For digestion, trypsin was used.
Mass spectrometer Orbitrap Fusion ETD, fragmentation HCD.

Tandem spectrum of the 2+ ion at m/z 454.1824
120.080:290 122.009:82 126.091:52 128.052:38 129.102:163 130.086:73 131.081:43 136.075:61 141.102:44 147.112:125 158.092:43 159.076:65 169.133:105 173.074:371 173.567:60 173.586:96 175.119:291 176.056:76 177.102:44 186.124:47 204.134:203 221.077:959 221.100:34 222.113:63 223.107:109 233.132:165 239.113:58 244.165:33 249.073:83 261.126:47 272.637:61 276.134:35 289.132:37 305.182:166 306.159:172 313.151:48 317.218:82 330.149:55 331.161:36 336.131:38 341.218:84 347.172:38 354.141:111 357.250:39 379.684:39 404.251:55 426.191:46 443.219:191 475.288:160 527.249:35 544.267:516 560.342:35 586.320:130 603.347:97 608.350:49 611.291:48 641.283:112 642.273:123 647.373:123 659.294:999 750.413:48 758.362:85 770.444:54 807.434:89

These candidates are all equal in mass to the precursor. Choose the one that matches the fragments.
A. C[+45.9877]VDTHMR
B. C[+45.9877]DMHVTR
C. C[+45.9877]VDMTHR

It's A: C[+45.9877]VDTHMR.

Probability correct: 0.99
Fragment matches:
659.294 → y5
221.077 → a2
544.267 → y4
175.119 → y1
443.219 → y3
306.159 → y2
642.273 → y5-NH3
641.283 → y5-H2O
354.141 → int DTH
758.362 → y6
249.073 → b2
122.009 → a1
272.637 → y4^2+
239.113 → int TH
330.149 → y5^2+
426.191 → y3-NH3
158.092 → y1-NH3
379.684 → y6^2+
336.131 → int DTH-H2O
289.132 → y2-NH3